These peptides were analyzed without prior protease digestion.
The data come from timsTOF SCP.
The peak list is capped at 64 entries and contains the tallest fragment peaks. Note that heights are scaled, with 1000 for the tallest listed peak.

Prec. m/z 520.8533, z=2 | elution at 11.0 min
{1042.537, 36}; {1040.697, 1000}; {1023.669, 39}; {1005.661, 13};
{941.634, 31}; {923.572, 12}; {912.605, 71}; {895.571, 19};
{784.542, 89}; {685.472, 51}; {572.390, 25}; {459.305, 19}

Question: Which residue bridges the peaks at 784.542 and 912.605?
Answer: Peak-to-peak difference 128.063; matches glutamine (Q), residue mass 128.059.

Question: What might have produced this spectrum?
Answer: KQVLLGRKV, confident

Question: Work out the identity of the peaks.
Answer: 459.305 -> y4 | 572.390 -> y5 | 685.472 -> y6 | 784.542 -> y7 | 895.571 -> y8-NH3 | 912.605 -> y8 | 1040.697 -> precursor

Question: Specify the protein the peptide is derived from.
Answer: Large ribosomal subunit protein uL13 (RPL13A, P40429), residues 25 to 33.

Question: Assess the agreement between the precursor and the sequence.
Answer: The theoretical m/z is 520.8506, which gives an error of +5.2 ppm.

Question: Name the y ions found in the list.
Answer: y4, y5, y6, y7 and y8.

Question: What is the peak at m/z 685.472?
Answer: That peak, m/z 685.472, is y6: the last 6 residues (LLGRKV), charge 1+.